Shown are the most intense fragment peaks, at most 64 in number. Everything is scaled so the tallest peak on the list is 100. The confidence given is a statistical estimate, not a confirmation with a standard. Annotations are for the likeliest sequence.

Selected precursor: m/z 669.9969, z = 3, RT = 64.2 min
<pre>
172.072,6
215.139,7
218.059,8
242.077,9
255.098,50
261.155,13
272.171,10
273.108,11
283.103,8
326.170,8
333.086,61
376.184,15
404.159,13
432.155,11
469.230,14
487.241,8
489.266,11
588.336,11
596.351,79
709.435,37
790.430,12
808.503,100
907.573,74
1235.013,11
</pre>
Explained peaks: 261.16 y2 +NK, 376.18 y3 +D, 489.27 y4 +I, 588.34 y5 +V, 790.43 y7 +TT, 273.11 b2 +[Acetyl]-TE, 487.24 b4 +IT, 255.10 b2-H2O, 469.23 b4-H2O
Peptide call: [Acetyl]-TEITAEGNASTTTTVIDNK
Certainty: good, 90%
Modified residues: acetylation on the N-terminus; Molecular formula: C82H138N22O36; Calculated monoisotopic mass: 2006.9644 Da; Mass error: +2.2 ppm; Explained intensity: 25%; Bond coverage: 7 of 18; Observed mass: 2006.969 Da; Order not fixed by the main ion series: T1-E2, I3-T4, A5-T12, N18-K19

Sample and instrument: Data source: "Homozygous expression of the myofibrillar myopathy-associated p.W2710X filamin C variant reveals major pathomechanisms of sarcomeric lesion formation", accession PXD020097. The sample was sourced from Mus musculus. The study examines homozygous knock-in mice carrying the myofibrillar myopathy-associated filamin C p.W2711X truncation to uncover mechanisms of sarcomeric lesion formation. Type I and type II fibers were laser-microdissected from soleus muscle of homozygous and wild-type mice and compared by label-free spectral-counting proteomics. Sample details: material: soleus muscle fiber sarcoplasm, laser-microdissected; extract: tryptic digest. Digest: trypsin. Instrument: Q Exactive.